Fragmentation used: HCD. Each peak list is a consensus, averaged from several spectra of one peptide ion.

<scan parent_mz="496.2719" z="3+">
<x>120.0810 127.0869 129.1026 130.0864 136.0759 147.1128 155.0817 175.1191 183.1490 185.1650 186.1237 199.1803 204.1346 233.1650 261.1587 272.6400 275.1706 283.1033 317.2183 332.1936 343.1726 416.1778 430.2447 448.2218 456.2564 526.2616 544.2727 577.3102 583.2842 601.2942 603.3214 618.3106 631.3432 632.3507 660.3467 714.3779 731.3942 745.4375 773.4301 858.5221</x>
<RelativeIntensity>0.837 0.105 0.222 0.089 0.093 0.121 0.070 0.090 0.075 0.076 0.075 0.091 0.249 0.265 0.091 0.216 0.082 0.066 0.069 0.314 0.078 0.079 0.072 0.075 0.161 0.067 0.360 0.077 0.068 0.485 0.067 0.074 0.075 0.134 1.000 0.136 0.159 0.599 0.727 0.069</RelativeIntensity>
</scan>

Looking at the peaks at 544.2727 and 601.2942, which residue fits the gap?
Gap: 57.0215 | Match: glycine (G) | Residue mass: 57.0215

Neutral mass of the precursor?
First m/z − 1.00728, then × 3: 1485.794 Da.

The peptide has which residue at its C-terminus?
Lysine [K].

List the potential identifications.
RGEIFGLLGPN[Deamidated]GAGK [99%]

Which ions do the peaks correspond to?
660.3467  b6
120.0810  imm(F)
773.4301  b7
745.4375  a7
601.2942  y7
544.2727  y6
332.1936  y4
233.1650  int IF-CO
204.1346  y2
129.1026  y1-H2O
272.6400  y6++
456.2564  b4
714.3779  y8
632.3507  a6
147.1128  y1
127.0869  int GP-CO
261.1587  int IF
130.0864  y1-NH3
275.1706  y3
343.1726  b3
186.1237  y2-H2O
155.0817  int GP
603.3214  b5

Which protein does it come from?
Probable multidrug ABC transporter ATP-binding protein YbhF (ybhF, P0A9U1), residues 354 to 368.

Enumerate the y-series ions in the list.
y1, y2, y3, y4, y6, y7 and y8.